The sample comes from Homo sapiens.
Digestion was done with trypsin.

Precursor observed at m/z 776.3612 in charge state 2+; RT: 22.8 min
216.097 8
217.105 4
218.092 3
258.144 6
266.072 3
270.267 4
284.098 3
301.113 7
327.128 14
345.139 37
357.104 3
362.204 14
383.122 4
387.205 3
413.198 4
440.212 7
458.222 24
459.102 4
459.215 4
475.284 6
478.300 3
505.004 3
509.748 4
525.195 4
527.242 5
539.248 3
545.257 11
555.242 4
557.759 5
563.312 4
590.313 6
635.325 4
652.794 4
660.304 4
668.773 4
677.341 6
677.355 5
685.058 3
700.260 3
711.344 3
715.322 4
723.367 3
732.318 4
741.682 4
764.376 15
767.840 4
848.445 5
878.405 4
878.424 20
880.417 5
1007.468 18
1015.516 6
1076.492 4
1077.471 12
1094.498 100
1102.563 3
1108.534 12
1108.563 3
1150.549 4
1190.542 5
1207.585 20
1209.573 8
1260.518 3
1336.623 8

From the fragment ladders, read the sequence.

Given a precursor m/z of 776.3612 and a charge of 2+, the neutral mass equals 1550.708 Da.

Reading the y ions from the C-terminus, with water plus a proton (19.018) as the start:
y ion 362.204: +343.186 = a gap (residues unknown)
y ion 475.284: +113.080 = L/I
y ion 590.313: +115.029 = D
y ion 677.341: +87.028 = S
y ion 764.376: +87.035 = S
y ion 878.424: +114.048 = N
y ion 1007.468: +129.044 = E
y ion 1094.498: +87.030 = S
y ion 1207.585: +113.087 = L/I
y ion 1336.623: +129.038 = E
Difference between MH+ and the last y ion: 215.09 = a mass that would fit N + T, or Q + S

b series from the N-terminal end, starting value H+ (1.007):
b2 216.097: +215.090 = a mass that would fit N + T, or Q + S
b3 345.139: +129.042 = E
b4 458.222: +113.083 = L/I
b5 545.257: +87.035 = S

From these steps alone: <215.090>ELSENSSDL<343.186>. Mass does not tell L from I, so L stands for either.

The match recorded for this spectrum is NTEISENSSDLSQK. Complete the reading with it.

215.090: NT, 215.091 by calculation
343.186: SQK, 343.186 by calculation
The peptide's calculated mass is 1550.706 Da.

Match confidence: very high
Fragment matches: 362.20 y3, 475.28 y4, 590.31 y5, 677.34 y6, 764.38 y7, 878.42 y8, 1007.47 y9, 1094.50 y10, 1207.59 y11, 1336.62 y12, 216.10 b2, 345.14 b3, 458.22 b4, 545.26 b5, 258.14 y2-NH3, 1076.49 y10-H2O, 1077.47 y10-NH3, 539.25 y10-NH3++, 1190.54 y11-NH3, 660.30 y12-NH3++, 327.13 b3-H2O, 440.21 b4-H2O, 527.24 b5-H2O, 1260.52 b12-NH3, 767.84 precursor-NH3++